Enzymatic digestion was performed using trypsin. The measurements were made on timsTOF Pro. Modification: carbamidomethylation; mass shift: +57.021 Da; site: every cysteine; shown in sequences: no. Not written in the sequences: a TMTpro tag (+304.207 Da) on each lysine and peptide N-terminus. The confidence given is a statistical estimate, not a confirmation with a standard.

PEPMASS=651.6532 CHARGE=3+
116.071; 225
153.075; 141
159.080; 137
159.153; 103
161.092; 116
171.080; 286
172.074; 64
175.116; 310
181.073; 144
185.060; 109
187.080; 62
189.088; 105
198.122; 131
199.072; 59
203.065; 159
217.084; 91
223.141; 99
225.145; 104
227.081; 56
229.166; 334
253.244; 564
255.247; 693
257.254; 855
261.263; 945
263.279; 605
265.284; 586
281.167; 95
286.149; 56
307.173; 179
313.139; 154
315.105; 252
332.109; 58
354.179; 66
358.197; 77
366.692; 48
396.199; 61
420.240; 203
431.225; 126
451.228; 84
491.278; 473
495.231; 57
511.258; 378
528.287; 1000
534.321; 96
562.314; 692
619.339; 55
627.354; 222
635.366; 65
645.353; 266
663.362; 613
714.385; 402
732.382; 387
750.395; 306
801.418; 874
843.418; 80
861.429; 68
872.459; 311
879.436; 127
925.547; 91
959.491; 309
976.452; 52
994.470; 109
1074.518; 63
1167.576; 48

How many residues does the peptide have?
The peptide is 16 residues long.

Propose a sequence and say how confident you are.
DAATSEDSASSVPQQR (0.99)

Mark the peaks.
161.09	TS-28 internal
175.12	y1
189.09	TS internal
203.07	DS internal
286.15	y2-17
332.11	SED internal
354.18	PQQ internal
420.24	b1
491.28	b2
511.26	y4-17
528.29	y4
534.32	a3
562.31	b3
627.35	y5
635.37	a4
645.35	b4-18
663.36	b4
714.39	y6
732.38	b5-18
750.40	b5
801.42	y7
861.43	b6-18
872.46	y8
879.44	b6
959.49	y9
976.45	b7-18
994.47	b7
1074.52	y10

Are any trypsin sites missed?
It has none.

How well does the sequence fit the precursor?
The mass error is -1.5 ppm, as the calculated m/z is 651.6542.